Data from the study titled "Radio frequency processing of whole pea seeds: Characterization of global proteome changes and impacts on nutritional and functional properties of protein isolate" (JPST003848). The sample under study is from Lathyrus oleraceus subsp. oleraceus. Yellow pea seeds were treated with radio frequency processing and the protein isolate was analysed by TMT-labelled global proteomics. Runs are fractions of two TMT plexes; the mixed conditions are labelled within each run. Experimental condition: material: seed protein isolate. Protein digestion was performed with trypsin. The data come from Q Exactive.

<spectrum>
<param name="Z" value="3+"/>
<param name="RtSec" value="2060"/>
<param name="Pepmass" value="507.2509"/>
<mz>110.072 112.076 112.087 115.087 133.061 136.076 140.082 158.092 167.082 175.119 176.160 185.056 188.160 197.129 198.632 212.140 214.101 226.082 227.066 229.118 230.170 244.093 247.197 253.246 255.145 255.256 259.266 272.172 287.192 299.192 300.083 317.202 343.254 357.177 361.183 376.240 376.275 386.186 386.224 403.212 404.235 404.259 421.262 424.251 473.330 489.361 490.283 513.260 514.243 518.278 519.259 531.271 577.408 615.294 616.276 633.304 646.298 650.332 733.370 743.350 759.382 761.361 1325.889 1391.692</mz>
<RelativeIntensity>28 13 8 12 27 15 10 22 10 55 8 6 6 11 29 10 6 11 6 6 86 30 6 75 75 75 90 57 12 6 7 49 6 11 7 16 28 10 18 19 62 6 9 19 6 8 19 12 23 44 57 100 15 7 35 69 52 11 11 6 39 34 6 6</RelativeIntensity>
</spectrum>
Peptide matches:
1. (tmt)-SSNN(deam)QLDQMPR, probability 0.55
2. (tmt)-SSN(deam)NQLDQMPR, probability 0.40
Same sequence; the site is what is uncertain.
Measured neutral mass: 1518.731 Da
Peak labels (first sequence): {"112.087": "immonium R-17", "158.092": "y1-17", "175.119": "y1", "229.118": "LD internal", "230.170": "intact tag", "244.093": "N(deam)Q internal", "255.145": "y2-17", "272.172": "y2", "317.202": "b1", "357.177": "N(deam)QL internal", "376.240": "a2", "386.186": "y3-17", "386.224": "b2-18", "403.212": "y3", "404.235": "b2", "490.283": "a3", "513.260": "y4-18", "514.243": "y4-17", "518.278": "b3", "531.271": "y4", "615.294": "b4-18", "616.276": "b4-17", "633.304": "b4", "646.298": "y5", "733.370": "a5", "743.350": "b5-18", "759.382": "y6", "761.361": "b5"}